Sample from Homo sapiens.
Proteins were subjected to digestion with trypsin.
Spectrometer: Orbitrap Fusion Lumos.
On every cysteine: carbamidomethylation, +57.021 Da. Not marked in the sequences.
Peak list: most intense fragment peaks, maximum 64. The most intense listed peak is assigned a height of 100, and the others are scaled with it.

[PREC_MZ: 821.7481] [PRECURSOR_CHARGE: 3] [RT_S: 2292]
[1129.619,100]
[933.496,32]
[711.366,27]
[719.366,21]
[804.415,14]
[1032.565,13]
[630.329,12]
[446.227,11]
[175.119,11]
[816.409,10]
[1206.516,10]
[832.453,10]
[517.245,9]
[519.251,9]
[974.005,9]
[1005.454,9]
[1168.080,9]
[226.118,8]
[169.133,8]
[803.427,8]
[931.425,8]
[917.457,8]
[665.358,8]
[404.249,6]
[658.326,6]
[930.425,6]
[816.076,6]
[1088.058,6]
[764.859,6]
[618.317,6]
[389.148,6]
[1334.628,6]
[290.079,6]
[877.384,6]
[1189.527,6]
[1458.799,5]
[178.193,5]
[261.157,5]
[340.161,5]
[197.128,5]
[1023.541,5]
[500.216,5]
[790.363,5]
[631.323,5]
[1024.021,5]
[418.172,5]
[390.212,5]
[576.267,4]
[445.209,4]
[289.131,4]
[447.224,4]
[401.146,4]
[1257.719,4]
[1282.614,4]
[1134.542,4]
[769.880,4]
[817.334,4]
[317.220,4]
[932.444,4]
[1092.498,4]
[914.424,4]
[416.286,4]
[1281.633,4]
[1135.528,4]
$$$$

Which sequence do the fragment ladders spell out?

The precursor ion (m/z 821.7481, charge 3+) has a neutral mass of 2462.222 Da.

y series, read from the C-terminus, starting from water plus a proton (19.018):
y1 175.119: +156.101 = R
y3 390.212: +215.093 = possibly N + T, or Q + S (order not shown)
y4 519.251: +129.039 = E
y5 618.317: +99.066 = V
y6 719.366: +101.049 = T
y7 832.453: +113.087 = L/I
y8 933.496: +101.043 = T
y9 1032.565: +99.069 = V
y10 1129.619: +97.054 = P
y11 1257.719: +128.100 = K
y13 1458.799: +201.080 = possibly N + S (order not shown)
Remainder from the last y ion to MH+: 1004.43 = a stretch that the mass alone does not identify

b ladder (N-terminus first), start = proton (1.007):
b2 289.131: +288.124 = possibly C(+57.02) + K (order not shown)
b3 418.172: +129.041 = E
b4 517.245: +99.073 = V
b5 630.329: +113.084 = L/I
b6 790.363: +160.034 = C(+57.02)
b7 877.384: +87.021 = S
b8 1005.454: +128.070 = Q
b9 1092.498: +87.044 = S
b11 1334.628: +242.130 = possibly E + L/I, or K + N (order not shown)

The complement of y 1257.719 lies 114.02 from b 1092.498: N

These singly charged ions give only part of the sequence: [gap 288.124]EVLCSQSNKPVTLTVE[gap 215.093]R. I and L are not distinguished.

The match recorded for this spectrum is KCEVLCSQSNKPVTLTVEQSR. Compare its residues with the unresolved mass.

The gap of 288.124 is KC[Carbamidomethyl], calculated 288.126.
The gap of 215.093 is QS, calculated 215.091.
Its calculated mass is 2462.226 Da, and the precursor gives 2462.222.

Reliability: 99%
Matched peaks: y10 (1129.619), y8 (933.496), y6 (719.366), y9 (1032.565), b5 (630.329), y1 (175.119), b14^2+ (816.409), b10 (1206.516), y7 (832.453), b4 (517.245), y4 (519.251), y17^2+ (974.005), b8 (1005.454), y20^2+ (1168.080), int. PV-CO (169.133), y16^2+ (917.457), precursor-NH3^3+ (816.076), y19^2+ (1088.058), y5 (618.317), int. CEV (389.148), b11 (1334.628), int. CE (290.079), b7 (877.384), y13 (1458.799), int. PV (197.128), y18^2+ (1023.541), b4-NH3 (500.216), b6 (790.363), b3 (418.172), y3 (390.212), b2 (289.131), b3-NH3 (401.146), y11 (1257.719), b9 (1092.498)